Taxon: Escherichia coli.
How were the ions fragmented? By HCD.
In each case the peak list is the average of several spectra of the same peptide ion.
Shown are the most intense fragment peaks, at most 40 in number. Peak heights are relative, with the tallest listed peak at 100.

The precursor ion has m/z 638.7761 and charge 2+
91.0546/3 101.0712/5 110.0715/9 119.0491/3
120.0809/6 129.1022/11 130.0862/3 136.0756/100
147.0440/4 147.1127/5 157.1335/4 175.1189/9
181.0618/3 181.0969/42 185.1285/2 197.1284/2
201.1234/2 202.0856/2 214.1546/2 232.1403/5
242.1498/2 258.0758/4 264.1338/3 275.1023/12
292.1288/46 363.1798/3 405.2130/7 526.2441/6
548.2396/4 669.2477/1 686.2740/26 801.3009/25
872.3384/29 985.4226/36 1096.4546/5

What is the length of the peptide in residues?
10 residues in total.

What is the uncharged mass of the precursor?
1275.538 Da, from (m/z − 1.00728) × 2.

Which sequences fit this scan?
1. YQLAN[Deamidated]C[Carbamidomethyl]YMGR (very strong)

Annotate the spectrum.
- 101.0712: imm. Q
- 136.0756: imm. Y
- 157.1335: internal LA-CO
- 175.1189: y1
- 185.1285: internal LA
- 214.1546: internal QL-CO
- 232.1403: y2
- 242.1498: internal QL
- 264.1338: a2
- 275.1023: b2-NH3
- 292.1288: b2
- 363.1798: y3
- 405.2130: b3
- 526.2441: y4
- 669.2477: y5-NH3
- 686.2740: y5
- 801.3009: y6
- 872.3384: y7
- 985.4226: y8
- 1096.4546: y9-NH3